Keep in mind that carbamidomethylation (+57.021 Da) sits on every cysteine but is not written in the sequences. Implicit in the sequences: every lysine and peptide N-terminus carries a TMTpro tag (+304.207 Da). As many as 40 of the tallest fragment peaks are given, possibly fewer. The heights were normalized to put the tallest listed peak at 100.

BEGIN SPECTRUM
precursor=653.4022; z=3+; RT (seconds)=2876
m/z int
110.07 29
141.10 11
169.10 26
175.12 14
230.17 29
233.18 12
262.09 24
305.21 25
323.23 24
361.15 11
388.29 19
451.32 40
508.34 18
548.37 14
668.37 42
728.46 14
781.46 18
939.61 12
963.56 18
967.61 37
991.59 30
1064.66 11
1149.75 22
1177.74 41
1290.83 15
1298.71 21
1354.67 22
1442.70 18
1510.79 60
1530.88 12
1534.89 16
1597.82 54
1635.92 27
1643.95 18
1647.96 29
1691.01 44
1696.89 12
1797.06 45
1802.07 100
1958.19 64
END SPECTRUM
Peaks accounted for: 451.32 (y1) | 508.34 (y2) | 668.37 (y3) | 781.46 (y4) | 991.59 (y6) | 967.61 (b3) | 1064.66 (b4) | 1177.74 (b5) | 1290.83 (b6) | 939.61 (a3) | 1149.75 (a5) | 1958.19 (parent) | 305.21 (cleaved tag)
Candidate peptides: {"KTEPLICGK": 0.99}
PTMs: only the fixed ones | Chemical formula: C69[13C]21H155N15[15N]6O23S | Calculated mass: 1957.1852 Da | Precursor mass error: -0.2 ppm | Matched intensity: 34% | Cleavages seen: 6 of 8 | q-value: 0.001 | Organism: Rattus norvegicus

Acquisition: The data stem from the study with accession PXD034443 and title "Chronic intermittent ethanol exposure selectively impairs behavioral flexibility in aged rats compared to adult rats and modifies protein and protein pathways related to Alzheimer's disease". Organism of origin: Rattus norvegicus. For digestion, trypsin was used. Instrument used: Q Exactive HF.